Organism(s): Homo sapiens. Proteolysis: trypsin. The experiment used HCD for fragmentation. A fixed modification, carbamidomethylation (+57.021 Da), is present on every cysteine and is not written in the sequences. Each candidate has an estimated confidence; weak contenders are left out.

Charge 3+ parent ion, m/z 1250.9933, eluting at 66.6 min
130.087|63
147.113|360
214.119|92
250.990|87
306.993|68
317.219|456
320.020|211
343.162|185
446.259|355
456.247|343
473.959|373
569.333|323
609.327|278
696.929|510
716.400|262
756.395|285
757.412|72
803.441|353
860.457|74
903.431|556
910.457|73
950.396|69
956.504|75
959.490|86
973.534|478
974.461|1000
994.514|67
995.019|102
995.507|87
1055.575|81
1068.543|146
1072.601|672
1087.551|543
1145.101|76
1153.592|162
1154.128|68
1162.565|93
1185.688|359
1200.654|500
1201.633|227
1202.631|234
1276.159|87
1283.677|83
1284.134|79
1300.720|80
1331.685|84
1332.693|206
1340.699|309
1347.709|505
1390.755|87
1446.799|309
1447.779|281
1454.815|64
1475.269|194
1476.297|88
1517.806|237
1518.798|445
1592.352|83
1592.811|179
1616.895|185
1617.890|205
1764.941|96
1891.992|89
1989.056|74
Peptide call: NVELLFSGLVINTAGEMAGAFVAVFLLAM[Oxidation]FYEGLK
P(correct): 99%
Other contenders: none found
Elemental formula: C176H272N38O48S2
Calculated monoisotopic mass: 3749.9453 Da
Mass error: +3.4 ppm
Backbone bonds with an ion: 24 of 34
Observed mass: 3749.958 Da
Order not fixed by the main ion series: N1-V2, N12-A18, G19-F21, G33-L34
Ions assigned: 974.461 y8+, 1072.601 b10+, 903.431 y7+, 1087.551 y9+, 1347.709 y11+, 1200.654 y10+, 973.534 b9+, 317.219 y3+, 147.113 y1+, 1185.688 b11+, 446.259 y4+, 803.441 b7+, 456.247 b4+, 569.333 b5+, 1446.799 y12+, 756.395 y6+, 609.327 y5+, 716.400 b6+, 1517.806 y13+, 1617.890 y14+ isotope, 343.162 b3+, 1616.895 y14+, 214.119 b2+, 1891.992 y17+, 1331.685 y25-NH3++, 1055.575 b10-NH3+, 956.504 b9-NH3+, 860.457 b8+, 1454.815 b14-NH3+, 130.087 y1-NH3+